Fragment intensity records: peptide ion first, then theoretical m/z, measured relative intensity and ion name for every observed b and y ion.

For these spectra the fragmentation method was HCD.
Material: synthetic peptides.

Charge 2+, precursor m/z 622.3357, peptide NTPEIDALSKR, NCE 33
175.1190 <6> y1 / 216.0979 <14> b2 / 303.2139 <1> y2 / 390.2459 <5> y3 / 401.7427 <3> y7²⁺ / 466.2640 <3> y8²⁺
503.3300 <4> y4 / 514.7904 <100> y9²⁺ / 565.3142 <6> y10²⁺ / 574.3671 <16> y5 / 689.3940 <24> y6 / 802.4781 <28> y7
931.5208 <15> y8 / 1028.5735 <66> y9

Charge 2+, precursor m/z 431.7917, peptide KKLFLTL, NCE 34
132.1019 <87> y1 / 233.1496 <100> y2 / 257.1972 <17> b2 / 315.7205 <3> b5²⁺ / 346.2336 <2> y3 / 366.2444 <6> b6²⁺
370.2813 <15> b3 / 517.3497 <11> b4 / 630.4337 <20> b5 / 731.4814 <13> b6 / 734.4811 <3> y6

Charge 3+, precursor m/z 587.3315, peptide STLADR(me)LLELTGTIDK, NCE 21
189.0870 <21> b2 / 302.1711 <4> b3 / 317.6740 <2> y6²⁺ / 373.2082 <2> b4 / 374.2160 <6> y7²⁺ / 386.2216 <5> b7²⁺
438.7373 <2> y8²⁺ / 442.7636 <10> b8²⁺ / 476.2715 <1> y4 / 495.2793 <1> y9²⁺ / 507.2849 <14> b9²⁺ / 533.2930 <19> y5
563.8270 <10> b10²⁺ / 614.3508 <10> b11²⁺ / 634.3406 <19> y6 / 658.3519 <4> b6 / 694.3932 <16> y12²⁺ / 729.9117 <57> y13²⁺
747.4247 <16> y7 / 771.4359 <8> b7 / 786.4538 <100> y14²⁺ / 836.9776 <2> y15²⁺ / 876.4673 <20> y8 / 884.5200 <6> b8
989.5513 <3> y9 / 1013.5626 <9> b9

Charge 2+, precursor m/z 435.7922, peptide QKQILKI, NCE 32
132.1019 <41> y1 / 257.1608 <13> b2 / 260.1969 <100> y2 / 370.2449 <42> b6²⁺ / 371.7629 <6> y6²⁺ / 373.2809 <32> y3
385.2194 <12> b3 / 486.3650 <13> y4 / 498.3035 <12> b4 / 611.3875 <12> b5 / 614.4236 <17> y5 / 739.4825 <9> b6
742.5186 <7> y6

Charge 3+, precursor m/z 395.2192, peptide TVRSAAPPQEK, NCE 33
147.1128 <21> y1 / 251.1370 <4> y4²⁺ / 276.1554 <17> y2 / 299.6634 <31> y5²⁺ / 357.2245 <9> b3 / 404.2140 <8> y3
444.2565 <15> b4 / 492.2671 <4> y9²⁺ / 501.2667 <100> y4 / 515.2936 <66> b5 / 541.8013 <3> y10²⁺ / 586.3307 <94> b6
598.3195 <62> y5

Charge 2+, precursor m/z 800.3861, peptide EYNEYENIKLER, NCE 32
175.1190 <65> y1 / 293.1132 <49> b2 / 304.1616 <42> y2 / 386.7374 <6> y6²⁺ / 407.1561 <53> b3 / 417.2456 <73> y3
451.2587 <5> y7²⁺ / 532.7904 <22> y8²⁺ / 536.1987 <26> b4 / 545.3406 <81> y4 / 597.3117 <11> y9²⁺ / 654.3331 <30> y10²⁺
658.4246 <31> y5 / 699.2620 <3> b5 / 735.8648 <11> y11²⁺ / 772.4676 <78> y6 / 828.3046 <2> b6 / 901.5101 <97> y7
1055.4316 <2> b8 / 1064.5735 <100> y8 / 1193.6161 <39> y9 / 1296.6107 <2> b10 / 1307.6591 <44> y10